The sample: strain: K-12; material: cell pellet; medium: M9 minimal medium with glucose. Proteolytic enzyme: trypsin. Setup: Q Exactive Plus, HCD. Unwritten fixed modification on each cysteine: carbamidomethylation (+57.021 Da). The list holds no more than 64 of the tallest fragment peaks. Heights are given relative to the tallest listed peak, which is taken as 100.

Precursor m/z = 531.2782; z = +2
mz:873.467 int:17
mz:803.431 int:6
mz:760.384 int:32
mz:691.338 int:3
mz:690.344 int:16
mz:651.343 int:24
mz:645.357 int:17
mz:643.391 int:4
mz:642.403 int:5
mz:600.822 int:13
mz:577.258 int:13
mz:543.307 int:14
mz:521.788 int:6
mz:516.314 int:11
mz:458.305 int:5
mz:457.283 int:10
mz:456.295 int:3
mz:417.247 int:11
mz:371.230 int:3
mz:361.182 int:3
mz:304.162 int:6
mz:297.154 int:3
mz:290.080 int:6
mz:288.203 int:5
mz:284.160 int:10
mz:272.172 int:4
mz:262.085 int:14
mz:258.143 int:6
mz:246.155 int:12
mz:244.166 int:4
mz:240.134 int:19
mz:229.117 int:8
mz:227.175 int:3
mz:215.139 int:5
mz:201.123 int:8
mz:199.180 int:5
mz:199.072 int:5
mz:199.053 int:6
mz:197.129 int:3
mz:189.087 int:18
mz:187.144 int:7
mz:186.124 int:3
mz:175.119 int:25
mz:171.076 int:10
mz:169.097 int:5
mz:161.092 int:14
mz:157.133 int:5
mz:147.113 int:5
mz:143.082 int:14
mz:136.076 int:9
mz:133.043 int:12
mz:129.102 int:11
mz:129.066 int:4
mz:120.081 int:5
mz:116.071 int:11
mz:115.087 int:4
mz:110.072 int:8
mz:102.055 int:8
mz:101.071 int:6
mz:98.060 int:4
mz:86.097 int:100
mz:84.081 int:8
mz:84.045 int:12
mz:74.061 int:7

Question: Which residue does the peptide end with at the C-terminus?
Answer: R = arginine.

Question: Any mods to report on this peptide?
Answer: No modifications to list.

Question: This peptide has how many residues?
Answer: Residue count: 9.

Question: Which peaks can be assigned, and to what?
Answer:
175.119  y1
304.162  y2
417.247  y3
516.314  y4
645.357  y5
760.384  y6
873.467  y7
189.087  b2
171.076  b2-H2O
284.160  b3-H2O
161.092  a2
187.144  internal TL-CO
197.129  internal TL-H2O
201.123  internal LD-CO
215.139  internal TL
229.117  internal LD
74.061  imm(T)
84.045  imm(E-H2O)
86.097  imm(L/I)
102.055  imm(E)

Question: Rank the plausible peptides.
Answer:
1. STLDEVIER [99%]

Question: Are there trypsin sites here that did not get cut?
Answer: Missed sites: 0.